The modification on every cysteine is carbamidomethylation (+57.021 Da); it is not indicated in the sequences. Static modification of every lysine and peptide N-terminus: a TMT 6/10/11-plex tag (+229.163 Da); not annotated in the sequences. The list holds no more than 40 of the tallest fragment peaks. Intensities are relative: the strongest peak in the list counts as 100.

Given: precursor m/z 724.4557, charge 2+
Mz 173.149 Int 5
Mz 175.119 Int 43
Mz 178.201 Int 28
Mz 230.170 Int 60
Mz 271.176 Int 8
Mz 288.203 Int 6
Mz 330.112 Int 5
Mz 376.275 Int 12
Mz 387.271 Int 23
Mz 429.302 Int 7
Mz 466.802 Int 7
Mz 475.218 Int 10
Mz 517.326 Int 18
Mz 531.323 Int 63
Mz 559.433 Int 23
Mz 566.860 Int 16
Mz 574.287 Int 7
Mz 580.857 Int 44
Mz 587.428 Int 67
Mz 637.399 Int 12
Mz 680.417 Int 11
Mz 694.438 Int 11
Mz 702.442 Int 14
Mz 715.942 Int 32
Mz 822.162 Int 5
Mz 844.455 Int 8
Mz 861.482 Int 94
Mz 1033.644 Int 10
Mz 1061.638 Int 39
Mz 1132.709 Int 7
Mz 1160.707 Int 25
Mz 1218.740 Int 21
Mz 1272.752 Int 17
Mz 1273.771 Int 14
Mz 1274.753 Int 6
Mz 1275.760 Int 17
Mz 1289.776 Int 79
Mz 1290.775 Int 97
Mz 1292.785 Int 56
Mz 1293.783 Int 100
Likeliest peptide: KPFTEVIR [99%]
Modifications: only the fixed ones
Formula: C62[13C]8H116N14[15N]2O16
Monoisotopic mass: 1446.8964 Da
Explained intensity: 52%
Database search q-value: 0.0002
Order not shown by the fragments: P2-T4
Ions assigned:
* 175.12 = y1
* 230.17 = cleaved tag
* 271.18 = y2-NH3
* 288.20 = y2
* 387.27 = y3
* 466.80 = b4(2+)
* 475.22 = internal PFTE
* 531.32 = b5(2+)
* 559.43 = a1
* 574.29 = internal PFTEV
* 580.86 = b6(2+)
* 587.43 = b1
* 637.40 = b7(2+)
* 715.94 = prec-NH3(2+)
* 844.46 = y7-NH3
* 861.48 = y7
* 1033.64 = a5
* 1061.64 = b5
* 1132.71 = a6
* 1160.71 = b6

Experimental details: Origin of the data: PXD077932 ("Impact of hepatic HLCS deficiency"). The specimen is from Mus musculus. Recorded for this sample: run type: fraction series; material: liver; genotype: Hlcs floxed; time: 24 h fasted; tmt mix: eGFP-injected control and iCre-injected Hlcs liver knockout; fraction: 12. Digested with trypsin. Mass spectrometer Orbitrap Fusion Lumos, fragmentation HCD.